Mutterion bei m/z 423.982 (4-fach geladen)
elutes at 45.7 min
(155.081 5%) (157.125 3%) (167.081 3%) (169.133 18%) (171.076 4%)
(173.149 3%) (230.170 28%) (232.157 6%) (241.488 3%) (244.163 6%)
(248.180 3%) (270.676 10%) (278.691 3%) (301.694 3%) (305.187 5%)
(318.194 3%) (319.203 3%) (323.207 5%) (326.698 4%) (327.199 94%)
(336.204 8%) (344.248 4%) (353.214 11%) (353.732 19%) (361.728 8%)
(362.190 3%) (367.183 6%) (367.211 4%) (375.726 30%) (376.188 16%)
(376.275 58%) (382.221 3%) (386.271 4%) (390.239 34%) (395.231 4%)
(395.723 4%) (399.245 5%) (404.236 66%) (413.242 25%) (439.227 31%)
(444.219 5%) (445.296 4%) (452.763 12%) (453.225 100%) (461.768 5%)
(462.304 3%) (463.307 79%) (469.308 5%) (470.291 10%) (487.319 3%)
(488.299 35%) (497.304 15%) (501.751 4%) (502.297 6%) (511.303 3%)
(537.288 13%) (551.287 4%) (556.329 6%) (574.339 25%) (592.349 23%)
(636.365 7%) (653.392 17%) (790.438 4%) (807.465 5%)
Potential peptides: {"(tmt)-RTPS(ph)PGPVESK(tmt)": "very strong"}
PTMs: a TMT 6/10/11-plex tag on the N-terminus, phosphorylation on S4 and a TMT 6/10/11-plex tag on K11
Intensity explained: 65%
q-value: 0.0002
From protein: Protein FAM83B (FAM83B, Q5T0W9)
Residues: 866-876
Species: Homo sapiens
Precursor neutral mass: 1691.899 Da
Explained peaks: y1 = 376.28, y2 = 463.31, y2(2+) = 232.16, y3 = 592.35, b1 = 386.27, b2 = 487.32, b2(2+) = 244.16, b4(2+) = 376.19, b6(2+) = 453.23, b7(2+) = 501.75, b8(2+) = 551.29, y2-H2O = 445.30, y3-H2O = 574.34, b2-H2O = 469.31, b2-NH3 = 470.29, b4-H3PO4 = 653.39, b4-H3PO4(2+) = 327.20, b4-H2O(2+) = 367.18, b5-H3PO4(2+) = 375.73, b6-H3PO4 = 807.47, b6-H3PO4(2+) = 404.24, b6-H2O(2+) = 444.22, b7-H3PO4(2+) = 452.76, b8-H3PO4(2+) = 502.30, int. PG = 155.08, cleaved tag = 230.17

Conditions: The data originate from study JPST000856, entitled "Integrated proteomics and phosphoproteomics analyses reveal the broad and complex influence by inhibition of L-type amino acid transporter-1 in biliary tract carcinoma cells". The sample was prepared from Homo sapiens. Conditions of this sample: strain: HuCCT1; material: biliary tract cancer cells; extract: IMAC phosphopeptide enrichment. Proteins were cut into peptides with trypsin. Instrument for these spectra: Q Exactive.